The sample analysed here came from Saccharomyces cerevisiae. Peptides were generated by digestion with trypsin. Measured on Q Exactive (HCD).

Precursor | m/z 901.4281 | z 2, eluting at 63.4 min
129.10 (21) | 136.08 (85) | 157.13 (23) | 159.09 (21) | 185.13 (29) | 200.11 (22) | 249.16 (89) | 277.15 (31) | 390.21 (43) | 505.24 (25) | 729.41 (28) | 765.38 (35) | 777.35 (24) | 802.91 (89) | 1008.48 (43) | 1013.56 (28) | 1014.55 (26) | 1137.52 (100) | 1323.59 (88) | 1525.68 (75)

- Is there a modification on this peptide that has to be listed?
  Negative.

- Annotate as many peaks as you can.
  y3 (390.21), y4 (505.24), y6 (765.38), y8 (1008.48), y9 (1137.52), y10 (1323.59), y12 (1525.68), b2 (277.15), a2 (249.16), imm. Y (136.08), imm. W (159.09)

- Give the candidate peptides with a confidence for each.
  * YITTWENEFLDSQR 90%

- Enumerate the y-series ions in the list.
  y3, y4, y6, y8, y9, y10 and y12.

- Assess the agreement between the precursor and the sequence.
  Taking 901.4232 as the calculated m/z, the error equals +5.4 ppm.

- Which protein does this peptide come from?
  Pre-mRNA-splicing factor 8 (PRP8, P33334), residues 1443 to 1456.